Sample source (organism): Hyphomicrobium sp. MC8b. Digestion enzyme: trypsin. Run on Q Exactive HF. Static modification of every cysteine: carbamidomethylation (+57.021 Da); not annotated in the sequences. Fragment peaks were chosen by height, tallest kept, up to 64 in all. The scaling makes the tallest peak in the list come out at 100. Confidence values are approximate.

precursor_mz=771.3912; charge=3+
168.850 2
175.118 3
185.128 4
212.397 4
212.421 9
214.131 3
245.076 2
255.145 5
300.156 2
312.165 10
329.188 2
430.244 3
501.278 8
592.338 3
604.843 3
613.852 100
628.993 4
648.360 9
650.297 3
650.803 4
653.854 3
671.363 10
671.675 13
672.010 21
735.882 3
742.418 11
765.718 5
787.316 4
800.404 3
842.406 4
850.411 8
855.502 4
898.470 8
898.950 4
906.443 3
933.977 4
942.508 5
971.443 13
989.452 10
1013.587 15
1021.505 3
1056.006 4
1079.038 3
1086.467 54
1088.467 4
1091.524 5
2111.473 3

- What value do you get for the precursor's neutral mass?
  A neutral mass of 2311.152 Da follows from (m/z − 1.00728) × 3.

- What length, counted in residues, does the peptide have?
  Its length is 22 residues.

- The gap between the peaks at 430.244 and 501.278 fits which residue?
  Measured gap 71.034 versus residue mass 71.037: a match to alanine (A).

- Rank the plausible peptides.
  LADEAGREEN[Deamidated]GRASIQIATGPR
Match confidence: 99%

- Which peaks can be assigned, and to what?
  y1 at 175.118, y3 at 329.188, y4 at 430.244, y5 at 501.278, y7 at 742.418, y8 at 855.502, y12++ at 613.852, y13++ at 671.363, y14++ at 735.882, y15++ at 800.404, y19+++ at 671.675, b2 at 185.128, b3 at 300.156, b8 at 842.406, b9 at 971.443, b10 at 1086.467, b12++ at 650.297, b17++ at 906.443, y2-NH3 at 255.145, y3-NH3 at 312.165, y12-H2O++ at 604.843, y18-NH3++ at 933.977, y20-NH3++ at 1056.006, y21-NH3++ at 1091.524, precursor-NH3+++ at 765.718, int GR at 214.131, int DE at 245.076, b12++ isotope at 650.803, y19+++ isotope at 672.010